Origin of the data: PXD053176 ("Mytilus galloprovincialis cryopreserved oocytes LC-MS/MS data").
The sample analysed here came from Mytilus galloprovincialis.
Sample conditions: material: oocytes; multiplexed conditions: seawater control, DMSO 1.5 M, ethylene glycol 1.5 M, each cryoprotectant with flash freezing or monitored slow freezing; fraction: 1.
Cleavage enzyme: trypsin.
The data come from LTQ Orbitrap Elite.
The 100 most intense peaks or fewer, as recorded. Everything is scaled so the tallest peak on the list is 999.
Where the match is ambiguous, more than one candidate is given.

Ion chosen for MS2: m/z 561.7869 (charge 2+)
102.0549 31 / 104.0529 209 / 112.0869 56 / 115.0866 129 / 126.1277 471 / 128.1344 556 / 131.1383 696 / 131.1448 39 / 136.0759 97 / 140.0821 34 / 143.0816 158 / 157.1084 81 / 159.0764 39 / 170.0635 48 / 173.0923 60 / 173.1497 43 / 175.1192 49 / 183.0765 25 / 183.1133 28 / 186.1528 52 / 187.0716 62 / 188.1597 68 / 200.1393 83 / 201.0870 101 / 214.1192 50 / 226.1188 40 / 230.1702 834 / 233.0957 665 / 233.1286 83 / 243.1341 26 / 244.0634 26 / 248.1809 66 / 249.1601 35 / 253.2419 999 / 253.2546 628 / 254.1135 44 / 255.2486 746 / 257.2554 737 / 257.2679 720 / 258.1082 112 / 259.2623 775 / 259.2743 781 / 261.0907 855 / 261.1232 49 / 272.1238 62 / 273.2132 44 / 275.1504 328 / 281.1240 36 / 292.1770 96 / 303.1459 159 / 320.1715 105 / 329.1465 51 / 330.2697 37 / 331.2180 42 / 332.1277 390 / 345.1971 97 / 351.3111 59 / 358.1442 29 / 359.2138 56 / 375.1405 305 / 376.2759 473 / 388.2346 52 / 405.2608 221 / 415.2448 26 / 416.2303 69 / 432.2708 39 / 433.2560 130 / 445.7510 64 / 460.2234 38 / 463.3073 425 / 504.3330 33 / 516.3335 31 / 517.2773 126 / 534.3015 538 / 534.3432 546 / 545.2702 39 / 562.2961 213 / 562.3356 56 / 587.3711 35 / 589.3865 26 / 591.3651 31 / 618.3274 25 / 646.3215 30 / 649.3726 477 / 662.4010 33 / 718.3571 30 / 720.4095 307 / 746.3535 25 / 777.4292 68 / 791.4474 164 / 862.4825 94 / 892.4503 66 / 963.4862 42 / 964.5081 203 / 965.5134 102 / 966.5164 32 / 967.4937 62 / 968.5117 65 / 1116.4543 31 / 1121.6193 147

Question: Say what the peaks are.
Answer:
* 102.0549 = immonium E
* 104.0529 = immonium M
* 126.1277 = tag reporter
* 128.1344 = tag reporter
* 131.1383 = tag reporter
* 131.1448 = tag reporter
* 214.1192 = internal AAA
* 230.1702 = intact tag
* 233.0957 = a2
* 254.1135 = internal EAA-H2O
* 258.1082 = internal AAD
* 261.0907 = b2
* 272.1238 = internal EAA
* 329.1465 = internal AAAD
* 332.1277 = b3
* 376.2759 = y1
* 463.3073 = y2
* 516.3335 = y3-H2O
* 534.3432 = y3
* 649.3726 = y4
* 720.4095 = y5
* 791.4474 = y6
* 862.4825 = y7

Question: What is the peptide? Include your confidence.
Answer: MEAAADASK(+229.16)
Probability: 0.99